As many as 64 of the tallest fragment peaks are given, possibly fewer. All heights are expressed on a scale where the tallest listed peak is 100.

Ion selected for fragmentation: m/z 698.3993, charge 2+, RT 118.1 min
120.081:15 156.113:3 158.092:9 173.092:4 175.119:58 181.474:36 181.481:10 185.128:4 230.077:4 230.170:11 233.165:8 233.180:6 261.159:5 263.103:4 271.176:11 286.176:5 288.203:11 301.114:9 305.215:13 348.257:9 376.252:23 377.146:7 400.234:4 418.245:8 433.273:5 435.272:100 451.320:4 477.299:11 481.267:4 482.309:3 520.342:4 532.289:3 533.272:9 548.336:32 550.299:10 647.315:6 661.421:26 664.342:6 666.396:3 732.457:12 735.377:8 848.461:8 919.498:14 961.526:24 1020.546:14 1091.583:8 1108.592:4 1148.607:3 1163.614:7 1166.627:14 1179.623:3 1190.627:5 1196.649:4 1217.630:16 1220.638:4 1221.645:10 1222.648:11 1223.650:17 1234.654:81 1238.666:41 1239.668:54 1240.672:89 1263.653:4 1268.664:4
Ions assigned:
mz,ion
435.272,y3
175.119,y1
548.336,b3
661.421,b4
961.526,b7
376.252,b1
120.081,Imm-F
1020.546,y9
919.498,y8
305.215,whole tag
732.457,b5
271.176,y2-17
288.203,y2
477.299,b2
550.299,y4
301.114,int(AND)
348.257,a1
158.092,y1-17
533.272,y4-17
233.165,int(FL-28)
418.245,y3-17
848.461,y7
735.377,y6
377.146,int(NDF)
647.315,y5-17
664.342,y5
286.176,int(TAL)
261.159,int(FL)
173.092,int(TA)
263.103,int(DF)
230.077,int(ND)
520.342,a3
185.128,int(AL)
1108.592,b8
532.289,y4-18
Plausible peptides:
#1 [+304.2071]-ATALANDFLR: 99%
Chemical formula: C56[13C]7H103N15[15N]2O18 | Calculated mass: 1394.7843 Da | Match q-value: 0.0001 | From protein: Palmitoyl thioesterase CPT1C (Cpt1c, Q8BGD5)

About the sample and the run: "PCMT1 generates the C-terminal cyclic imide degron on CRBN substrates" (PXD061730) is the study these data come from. The study's record names Homo sapiens and Mus musculus. The sample: run type: fraction series; material: hippocampus; tmt channels: wild type and Crbn knockout mice (4 each); fraction: 14. The proteins underwent trypsin digestion. The mass spectrometer used was Orbitrap Eclipse, with HCD as the fragmentation method.